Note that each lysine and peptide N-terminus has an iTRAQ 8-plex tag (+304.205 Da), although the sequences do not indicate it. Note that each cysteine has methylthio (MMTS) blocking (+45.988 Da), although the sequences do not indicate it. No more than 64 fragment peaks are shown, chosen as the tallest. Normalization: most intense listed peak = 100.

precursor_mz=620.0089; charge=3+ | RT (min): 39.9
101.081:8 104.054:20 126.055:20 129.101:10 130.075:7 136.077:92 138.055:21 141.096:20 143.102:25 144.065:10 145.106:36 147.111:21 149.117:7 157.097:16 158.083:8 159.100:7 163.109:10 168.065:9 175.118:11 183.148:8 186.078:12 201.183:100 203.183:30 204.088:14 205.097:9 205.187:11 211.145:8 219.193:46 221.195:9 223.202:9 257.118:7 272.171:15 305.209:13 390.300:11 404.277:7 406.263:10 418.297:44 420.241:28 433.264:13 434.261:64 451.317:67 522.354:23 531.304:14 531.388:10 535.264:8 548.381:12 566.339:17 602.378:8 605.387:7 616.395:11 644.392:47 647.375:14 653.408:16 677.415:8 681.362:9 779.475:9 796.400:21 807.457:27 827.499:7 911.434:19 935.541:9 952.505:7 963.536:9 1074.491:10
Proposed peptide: EPLYVGVDDDK
Reliability: firm, 99%
Modified residues: only the fixed ones
Calculated mass: 1856.9981 Da
Share of listed intensity explained: 33%
Protein: ATP-dependent RNA helicase DDX18 (DDX18, Q9NVP1)
Residues: 382-392
Explained peaks:
immonium Y: 136.08
a1+: 406.26
b1+: 434.26
y1+: 451.32
b2+: 531.30
y2+: 566.34
a3+: 616.40
b3+: 644.39
y3+: 681.36
y4+: 796.40
b4+: 807.46
y6+: 952.51
b6+: 963.54

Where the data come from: Taxonomy: Homo sapiens. The sample: strain: Calu-3; material: cells. Digestion of the proteins employed trypsin. MS/MS acquired on TripleTOF 5600.